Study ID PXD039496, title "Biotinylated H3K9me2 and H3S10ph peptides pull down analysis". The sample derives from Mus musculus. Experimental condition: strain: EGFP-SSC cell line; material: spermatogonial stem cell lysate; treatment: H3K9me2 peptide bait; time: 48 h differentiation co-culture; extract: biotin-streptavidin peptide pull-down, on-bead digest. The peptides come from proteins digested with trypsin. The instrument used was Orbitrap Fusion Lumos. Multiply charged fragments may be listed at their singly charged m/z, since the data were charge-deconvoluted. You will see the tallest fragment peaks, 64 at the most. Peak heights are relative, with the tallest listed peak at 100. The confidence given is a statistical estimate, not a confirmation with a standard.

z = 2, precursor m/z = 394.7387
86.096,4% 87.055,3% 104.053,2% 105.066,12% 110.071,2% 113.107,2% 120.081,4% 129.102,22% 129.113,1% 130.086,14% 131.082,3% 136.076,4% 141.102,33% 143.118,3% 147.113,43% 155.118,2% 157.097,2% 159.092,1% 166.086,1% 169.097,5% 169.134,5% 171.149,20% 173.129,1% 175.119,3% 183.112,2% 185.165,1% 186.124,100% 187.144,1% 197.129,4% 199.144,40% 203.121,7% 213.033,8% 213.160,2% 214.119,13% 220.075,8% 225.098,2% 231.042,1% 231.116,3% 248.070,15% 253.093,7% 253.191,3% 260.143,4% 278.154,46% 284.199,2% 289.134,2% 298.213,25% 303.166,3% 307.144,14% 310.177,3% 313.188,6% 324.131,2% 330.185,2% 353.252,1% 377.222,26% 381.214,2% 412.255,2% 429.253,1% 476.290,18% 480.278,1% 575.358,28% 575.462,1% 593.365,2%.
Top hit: (+57.02)-GVVVVMK, probability 70%
Precursor neutral mass: 787.463 Da
What each peak is: 186.124 is a2 | 278.154 is y2 | 147.113 is y1 | 199.144 is internal VV | 575.358 is y5 | 377.222 is y3 | 298.213 is internal VVV | 129.102 is y1-H2O | 171.149 is internal VV-CO | 476.290 is y4 | 130.086 is y1-NH3 | 214.119 is b2 | 203.121 is internal VM-CO | 313.188 is b3 | 260.143 is y2-H2O | 231.116 is internal VM | 87.055 is a1 | 104.053 is imm M | 412.255 is b4 | 330.185 is internal VVM | 429.253 is internal VVVM